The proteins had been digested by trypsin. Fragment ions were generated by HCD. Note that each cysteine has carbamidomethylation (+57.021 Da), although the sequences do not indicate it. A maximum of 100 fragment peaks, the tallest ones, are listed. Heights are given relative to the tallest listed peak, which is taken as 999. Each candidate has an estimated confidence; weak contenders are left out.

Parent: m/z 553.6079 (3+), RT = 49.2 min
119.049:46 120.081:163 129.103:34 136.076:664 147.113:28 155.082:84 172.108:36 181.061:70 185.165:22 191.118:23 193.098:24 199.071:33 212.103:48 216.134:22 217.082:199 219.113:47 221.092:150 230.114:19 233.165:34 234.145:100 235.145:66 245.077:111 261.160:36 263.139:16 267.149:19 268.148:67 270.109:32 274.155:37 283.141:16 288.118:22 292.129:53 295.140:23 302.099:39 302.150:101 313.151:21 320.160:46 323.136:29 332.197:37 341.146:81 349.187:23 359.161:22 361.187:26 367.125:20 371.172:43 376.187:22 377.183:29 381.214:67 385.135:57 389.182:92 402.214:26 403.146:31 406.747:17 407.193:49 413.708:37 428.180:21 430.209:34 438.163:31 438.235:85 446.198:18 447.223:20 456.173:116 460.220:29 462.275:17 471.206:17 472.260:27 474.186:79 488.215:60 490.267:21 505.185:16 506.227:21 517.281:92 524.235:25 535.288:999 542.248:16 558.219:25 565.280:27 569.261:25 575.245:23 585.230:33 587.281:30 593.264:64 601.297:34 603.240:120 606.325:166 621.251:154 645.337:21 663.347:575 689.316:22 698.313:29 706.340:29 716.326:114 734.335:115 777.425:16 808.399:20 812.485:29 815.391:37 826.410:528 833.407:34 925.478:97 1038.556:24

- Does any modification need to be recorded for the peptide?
  The answer is no.

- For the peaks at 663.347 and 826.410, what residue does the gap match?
  The spacing comes out at 163.063. That corresponds to tyrosine (Y), residue mass 163.063.

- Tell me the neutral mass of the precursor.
  Subtract 1.00728 from the m/z and multiply the result by 3: 1657.802 Da.

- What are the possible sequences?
  DEGTAFLVYGAPGFSK
Estimated confidence: near certain, 99%

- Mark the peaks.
  120.08 (Imm-F), 129.10 (y1-H2O), 136.08 (Imm-Y), 147.11 (y1), 155.08 (PG internal), 191.12 (AF-CO internal), 193.10 (YG-CO internal), 212.10 (GTA-H2O internal), 216.13 (y2-H2O), 217.08 (a2), 219.11 (AF internal), 221.09 (YG internal), 230.11 (GTA internal), 233.17 (FL-CO internal), 234.15 (y2), 235.15 (VY-CO internal), 245.08 (b2), 261.16 (FL internal), 263.14 (VY internal), 268.15 (y5^2+), 270.11 (EGT-H2O internal), 283.14 (GAPG internal), 288.12 (EGT internal), 292.13 (YGA internal), 302.10 (b3), 302.15 (PGF internal), 320.16 (TAF internal), 332.20 (AFL internal), 377.18 (GTAF internal), 381.21 (y3), 385.14 (b4-H2O), 389.18 (YGAP internal), 403.15 (b4), 413.71 (y8^2+), 438.24 (y4), 456.17 (b5-H2O), 474.19 (b5), 517.28 (y5-H2O), 535.29 (y5), 603.24 (b6-H2O), 606.33 (y6), 621.25 (b6), 645.34 (y7-H2O), 663.35 (y7), 706.34 (a7), 716.33 (b7-H2O), 734.34 (b7), 808.40 (y8-H2O), 815.39 (b8-H2O), 826.41 (y8), 833.41 (b8), 925.48 (y9), 1038.56 (y10)

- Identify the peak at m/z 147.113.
  m/z 147.113 is y1: the last residue (K), charge 1+.

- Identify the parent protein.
  Cholinesterase (BCHE, P06276), residues 352 to 367.